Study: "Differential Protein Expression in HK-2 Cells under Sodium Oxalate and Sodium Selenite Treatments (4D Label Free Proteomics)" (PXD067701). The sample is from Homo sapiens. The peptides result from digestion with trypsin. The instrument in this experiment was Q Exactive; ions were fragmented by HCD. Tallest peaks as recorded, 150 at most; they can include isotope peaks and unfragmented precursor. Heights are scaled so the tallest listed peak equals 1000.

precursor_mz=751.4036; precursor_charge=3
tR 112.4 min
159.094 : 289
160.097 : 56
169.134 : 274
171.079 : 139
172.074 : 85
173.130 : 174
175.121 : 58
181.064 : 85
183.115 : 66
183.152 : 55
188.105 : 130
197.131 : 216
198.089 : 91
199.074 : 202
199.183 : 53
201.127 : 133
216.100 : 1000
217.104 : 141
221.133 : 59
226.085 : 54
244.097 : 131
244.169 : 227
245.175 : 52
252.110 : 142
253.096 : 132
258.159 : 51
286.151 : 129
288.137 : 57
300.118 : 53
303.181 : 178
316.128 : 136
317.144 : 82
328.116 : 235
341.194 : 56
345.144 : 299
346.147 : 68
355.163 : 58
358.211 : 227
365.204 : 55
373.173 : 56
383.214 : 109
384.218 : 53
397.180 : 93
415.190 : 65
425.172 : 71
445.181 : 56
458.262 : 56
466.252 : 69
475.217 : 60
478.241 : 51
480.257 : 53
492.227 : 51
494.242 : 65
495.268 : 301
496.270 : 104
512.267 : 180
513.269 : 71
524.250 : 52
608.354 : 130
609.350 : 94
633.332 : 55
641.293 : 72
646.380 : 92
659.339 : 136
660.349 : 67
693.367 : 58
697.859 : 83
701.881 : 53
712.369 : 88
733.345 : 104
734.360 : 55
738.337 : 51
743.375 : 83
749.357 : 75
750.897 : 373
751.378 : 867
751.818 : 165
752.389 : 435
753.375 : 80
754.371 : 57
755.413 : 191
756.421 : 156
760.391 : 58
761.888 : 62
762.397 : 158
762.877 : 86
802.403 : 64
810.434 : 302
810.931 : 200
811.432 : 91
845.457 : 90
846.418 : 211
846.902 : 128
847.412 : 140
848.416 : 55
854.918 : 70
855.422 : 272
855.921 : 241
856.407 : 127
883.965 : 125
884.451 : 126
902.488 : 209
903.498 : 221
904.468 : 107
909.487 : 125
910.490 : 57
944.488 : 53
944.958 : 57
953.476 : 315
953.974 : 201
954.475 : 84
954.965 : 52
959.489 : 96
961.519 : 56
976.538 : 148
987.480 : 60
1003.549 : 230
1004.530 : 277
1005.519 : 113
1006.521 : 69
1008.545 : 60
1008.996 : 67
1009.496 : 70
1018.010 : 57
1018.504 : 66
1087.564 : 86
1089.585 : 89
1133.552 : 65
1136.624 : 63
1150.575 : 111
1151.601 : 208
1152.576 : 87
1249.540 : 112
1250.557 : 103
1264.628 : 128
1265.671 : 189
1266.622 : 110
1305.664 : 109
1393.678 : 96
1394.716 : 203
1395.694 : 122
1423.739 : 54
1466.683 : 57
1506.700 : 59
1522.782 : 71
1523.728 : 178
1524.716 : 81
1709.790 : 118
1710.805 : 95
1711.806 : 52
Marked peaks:
175.121  y1
303.181  y2
475.217  y4
659.339  y6
909.487  y8
1008.545  y9
1136.624  y10
1423.739  y13
712.369  y13++
1522.782  y14
761.888  y14++
810.434  y15++
883.965  y16++
201.127  b2
373.173  b4
633.332  b6
286.151  y2-NH3
755.413  y7-NH3
753.375  y14-NH3++
1018.010  y19-NH3++
183.115  b2-H2O
355.163  b4-H2O
173.130  a2
756.421  y7-NH3 M+1
810.931  y15++ M+1
811.432  y15++ M+2
910.490  y8 M+1
1018.504  y19-NH3++ M+1
Ranking:
1) SLDGLFPVSEAQVHLALGDQR	0.99
Chemical formula: C99H158N28O32 | Calculated mass: 2251.1597 Da | Error: +13.0 ppm | Matched intensity: 15% | Cleavages seen: 13 of 20 | Source protein: Intercellular adhesion molecule 1 (ICAM1, P05362) | Protein positions: 238-258 | Organism: Homo sapiens | Measured neutral mass: 2251.189 Da | Order taken from the database: S1-L2, D3-G4, S9-A11, H14-L15, A16-L17, G18-D19